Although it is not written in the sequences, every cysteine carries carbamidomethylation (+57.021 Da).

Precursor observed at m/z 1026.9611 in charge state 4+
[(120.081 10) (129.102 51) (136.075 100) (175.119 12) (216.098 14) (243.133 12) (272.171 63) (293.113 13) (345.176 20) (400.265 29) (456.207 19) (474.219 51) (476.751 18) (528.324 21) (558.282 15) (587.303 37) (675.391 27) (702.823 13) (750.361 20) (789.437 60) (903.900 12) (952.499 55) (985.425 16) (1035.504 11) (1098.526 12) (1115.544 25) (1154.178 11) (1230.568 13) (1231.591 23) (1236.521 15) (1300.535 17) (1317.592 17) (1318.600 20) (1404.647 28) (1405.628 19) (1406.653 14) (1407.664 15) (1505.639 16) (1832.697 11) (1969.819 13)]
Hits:
#1 TDKELYENTGQSNFEEHIYGN(deam)ETSSDYYNFQKPR (confidence 50%)
#2 TDKELYENTGQSNFEEHIYGNETSSDYYNFQKPR picked at isotope +1 (confidence 35%)
Deamidation and a 13C precursor both add about 1 Da.
Source protein: Protein GAPT (GAPT, Q8N292); Protein positions: 107-140; Protein's organism: Homo sapiens
Peak assignments for the leading candidate:
- 175.12: y1
- 272.17: y2
- 400.27: y3
- 528.32: y4
- 675.39: y5
- 789.44: y6
- 952.50: y7
- 476.75: y7^2+
- 1115.54: y8
- 558.28: y8^2+
- 1230.57: y9
- 1404.65: y11
- 702.82: y11^2+
- 903.90: y15^2+
- 1969.82: y16
- 985.43: y16^2+
- 345.18: b3
- 474.22: b4
- 587.30: b5
- 750.36: b6
- 1300.54: b22^2+
- 1098.53: y8-17
- 456.21: b4-18
- 216.10: internal NT
- 243.13: internal EL
- 293.11: internal YE
- 120.08: immonium F
- 136.08: immonium Y

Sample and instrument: Sampled organism(s): Homo sapiens. Conditions of this sample: clinical group: histologically normal; time: adult; material: B cells; extract: basic reversed-phase peptide fractionation; method: basic reversed-phase fractionation, LTQ Orbitrap Elite; fraction: 04. Enzyme: trypsin. Method used for fragmentation: HCD.